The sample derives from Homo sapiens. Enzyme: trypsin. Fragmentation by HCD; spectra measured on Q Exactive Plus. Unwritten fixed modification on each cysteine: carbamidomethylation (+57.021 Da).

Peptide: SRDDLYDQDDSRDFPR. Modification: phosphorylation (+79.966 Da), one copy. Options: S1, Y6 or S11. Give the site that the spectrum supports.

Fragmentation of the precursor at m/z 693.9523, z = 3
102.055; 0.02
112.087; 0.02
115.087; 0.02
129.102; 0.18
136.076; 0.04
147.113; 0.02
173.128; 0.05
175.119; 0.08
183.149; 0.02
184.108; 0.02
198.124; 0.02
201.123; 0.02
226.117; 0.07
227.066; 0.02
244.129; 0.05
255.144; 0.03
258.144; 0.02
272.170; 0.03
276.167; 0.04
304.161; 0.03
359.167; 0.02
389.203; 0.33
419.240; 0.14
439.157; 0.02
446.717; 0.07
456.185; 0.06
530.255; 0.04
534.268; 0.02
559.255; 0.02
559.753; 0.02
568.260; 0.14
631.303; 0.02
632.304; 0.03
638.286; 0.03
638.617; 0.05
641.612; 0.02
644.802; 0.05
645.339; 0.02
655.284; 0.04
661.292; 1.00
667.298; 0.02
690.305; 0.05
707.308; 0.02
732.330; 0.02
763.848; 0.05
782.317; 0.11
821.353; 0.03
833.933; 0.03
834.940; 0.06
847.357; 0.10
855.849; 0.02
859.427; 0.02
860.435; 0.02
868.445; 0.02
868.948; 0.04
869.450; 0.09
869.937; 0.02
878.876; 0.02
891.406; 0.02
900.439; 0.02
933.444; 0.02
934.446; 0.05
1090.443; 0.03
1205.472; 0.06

It sits on S1: S(+79.97)RDDLYDQDDSRDFPR. A fit to y12++ at 763.848, y13++ at 821.353 and y14++ at 878.876 is obtained with S1 and not with Y6. y6++ at 389.203, y7++ at 446.717 and y9++ at 568.260: consistent with S1, not with S11.

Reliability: 99%
Interpreted peaks:
- 112.09: immonium R-NH3
- 136.08: immonium Y
- 175.12: y1+
- 255.14: y2-NH3+
- 272.17: y2+
- 359.17: internal-DSR
- 389.20: y6++
- 419.24: y3+
- 446.72: y7++
- 456.19: b4-H3PO4+
- 534.27: y4+
- 559.26: y9-H2O++
- 559.75: y9-H2O++ isotope
- 568.26: y9++
- 638.29: y15+++
- 638.62: y15+++ isotope
- 661.29: prec-H3PO4+++
- 707.31: y11++
- 732.33: b6-H3PO4+
- 763.85: y12++
- 782.32: b13-H3PO4++
- 821.35: y13++
- 847.36: b7-H3PO4+
- 855.85: b14-H3PO4++
- 878.88: y14++
- 1090.44: b9-H3PO4+
- 1205.47: b10-H3PO4+